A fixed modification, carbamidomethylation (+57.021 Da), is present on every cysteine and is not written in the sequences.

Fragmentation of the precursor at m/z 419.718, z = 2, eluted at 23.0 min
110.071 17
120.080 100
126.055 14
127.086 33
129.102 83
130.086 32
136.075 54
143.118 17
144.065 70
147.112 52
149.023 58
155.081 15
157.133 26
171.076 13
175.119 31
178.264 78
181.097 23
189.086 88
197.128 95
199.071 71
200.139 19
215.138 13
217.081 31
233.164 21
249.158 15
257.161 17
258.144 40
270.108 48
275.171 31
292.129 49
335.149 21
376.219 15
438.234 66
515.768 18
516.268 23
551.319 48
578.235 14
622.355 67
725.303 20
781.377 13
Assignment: DTAIYQK [0.99]
PTMs: none
Calculated monoisotopic mass: 837.4232 Da
Explained intensity: 50%
Protein match: Microtubule associated protein 1A (MAP1A, A0A096NSP2)
Observed mass: 837.421 Da
Residues whose order the peaks leave open: D1-T2
Peak labels: [(147.112, "y1"), (275.171, "y2"), (438.234, "y3"), (551.319, "y4"), (622.355, "y5"), (217.081, "b2"), (129.102, "y1-18"), (130.086, "y1-17"), (257.161, "y2-18"), (258.144, "y2-17"), (199.071, "b2-18"), (270.108, "b3-18"), (189.086, "a2"), (292.129, "int YQ"), (136.075, "immonium Y")]

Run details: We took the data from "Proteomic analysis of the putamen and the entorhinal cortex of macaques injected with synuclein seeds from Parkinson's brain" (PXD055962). Sample details: organism: Papio (baboon). The peptides come from proteins digested with trypsin. Mass spectrometer Orbitrap Fusion Lumos, fragmentation HCD.